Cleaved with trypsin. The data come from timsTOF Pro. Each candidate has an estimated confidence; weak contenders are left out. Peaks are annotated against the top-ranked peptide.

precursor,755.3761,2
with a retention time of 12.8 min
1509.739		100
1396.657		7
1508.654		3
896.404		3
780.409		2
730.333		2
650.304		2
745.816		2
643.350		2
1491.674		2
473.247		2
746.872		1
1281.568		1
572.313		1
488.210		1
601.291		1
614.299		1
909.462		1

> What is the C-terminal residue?
Arginine, written R.

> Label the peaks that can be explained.
473.247 y4, 572.313 y5, 643.350 y6, 780.409 y7, 909.462 y8, 650.304 y11 2+, 1396.657 y12, 601.291 b5, 730.333 b6, 1509.739 precursor

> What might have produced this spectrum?
LPQDFEHAVNSPR
Conf.: 0.99

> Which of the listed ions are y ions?
y4, y5, y6, y7, y8, y11 and y12.